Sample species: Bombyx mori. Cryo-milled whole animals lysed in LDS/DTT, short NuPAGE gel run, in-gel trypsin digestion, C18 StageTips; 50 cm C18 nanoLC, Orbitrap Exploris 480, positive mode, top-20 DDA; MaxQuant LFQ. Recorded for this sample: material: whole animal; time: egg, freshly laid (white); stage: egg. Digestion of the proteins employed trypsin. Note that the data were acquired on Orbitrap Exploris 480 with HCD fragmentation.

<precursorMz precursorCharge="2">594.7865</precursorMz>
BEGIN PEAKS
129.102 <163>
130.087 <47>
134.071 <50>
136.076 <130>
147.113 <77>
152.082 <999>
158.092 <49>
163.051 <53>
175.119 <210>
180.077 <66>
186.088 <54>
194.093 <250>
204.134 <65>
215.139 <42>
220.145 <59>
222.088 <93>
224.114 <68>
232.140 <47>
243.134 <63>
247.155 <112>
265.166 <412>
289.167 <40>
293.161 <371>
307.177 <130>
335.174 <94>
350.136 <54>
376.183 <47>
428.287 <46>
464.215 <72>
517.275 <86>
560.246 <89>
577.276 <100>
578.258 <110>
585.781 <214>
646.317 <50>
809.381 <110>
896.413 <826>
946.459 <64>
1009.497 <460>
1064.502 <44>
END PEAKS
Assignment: [Acetyl]-HLSYENVER
Confidence: likely
Precursor neutral mass: 1187.558 Da
Assignments: 136.076 immonium Y, 152.082 a1, 158.092 y1-NH3, 175.119 y1, 180.077 b1, 265.166 a2, 293.161 b2, 517.275 y4, 585.781 precursor-H2O²⁺, 646.317 y5, 809.381 y6, 896.413 y7, 1009.497 y8